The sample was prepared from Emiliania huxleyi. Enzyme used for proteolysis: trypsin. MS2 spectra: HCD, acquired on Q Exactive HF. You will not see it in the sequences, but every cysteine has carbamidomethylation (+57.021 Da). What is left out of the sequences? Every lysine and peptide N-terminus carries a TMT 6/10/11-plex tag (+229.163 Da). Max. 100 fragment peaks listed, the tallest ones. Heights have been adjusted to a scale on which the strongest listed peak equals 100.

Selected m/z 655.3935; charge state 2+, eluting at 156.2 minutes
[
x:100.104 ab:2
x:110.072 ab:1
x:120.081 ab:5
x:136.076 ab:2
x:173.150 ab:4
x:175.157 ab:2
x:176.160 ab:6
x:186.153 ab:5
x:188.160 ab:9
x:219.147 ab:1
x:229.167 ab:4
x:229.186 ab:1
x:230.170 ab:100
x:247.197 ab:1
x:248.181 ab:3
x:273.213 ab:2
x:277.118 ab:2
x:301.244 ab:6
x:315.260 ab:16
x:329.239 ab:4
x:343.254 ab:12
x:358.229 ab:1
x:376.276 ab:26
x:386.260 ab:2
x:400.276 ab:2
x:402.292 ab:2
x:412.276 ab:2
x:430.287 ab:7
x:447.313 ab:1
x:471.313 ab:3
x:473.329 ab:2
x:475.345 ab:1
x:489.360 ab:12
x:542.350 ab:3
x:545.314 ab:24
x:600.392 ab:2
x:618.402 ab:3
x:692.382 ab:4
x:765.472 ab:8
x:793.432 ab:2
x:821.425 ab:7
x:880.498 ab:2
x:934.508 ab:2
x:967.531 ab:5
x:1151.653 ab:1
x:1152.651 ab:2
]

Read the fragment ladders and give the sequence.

The precursor's neutral mass is 1308.772 Da, given m/z 655.3935 and charge 2+.

y ladder, starting at 19.018 for water plus a proton, read from the C-terminus:
y1 376.276: +357.258 = K(+229.16)
y2 489.360: +113.084 = L/I
y3 618.402: +129.042 = E
y4 765.472: +147.070 = F
y5 880.498: +115.026 = D
y6 967.531: +87.033 = S
Subtract the last y ion from the whole peptide (MH+): 342.25 = L/I with the terminal +229.16

The b ions, taken from the N-terminus, build up from a proton (1.007):
b1 343.254: +342.247 = L/I with the terminal +229.16
b2 430.287: +87.033 = S
b3 545.314: +115.027 = D
b4 692.382: +147.068 = F
b5 821.425: +129.043 = E
b6 934.508: +113.083 = L/I
Delta mass, final b ion to full peptide (MH+ minus water): 357.26 = K(+229.16)

The peptide that matches is ISDFELK, with a calculated mass of 1308.769 Da. Caveat: nothing in these steps tells L from I.

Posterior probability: 99%
What each peak is: {"120.081": "imm F", "230.170": "cleaved tag", "277.118": "internal FE", "315.260": "a1", "343.254": "b1", "376.276": "y1", "402.292": "a2", "412.276": "b2-H2O", "430.287": "b2", "489.360": "y2", "545.314": "b3", "600.392": "y3-H2O", "618.402": "y3", "692.382": "b4", "765.472": "y4", "793.432": "a5", "821.425": "b5", "880.498": "y5", "934.508": "b6", "967.531": "y6"}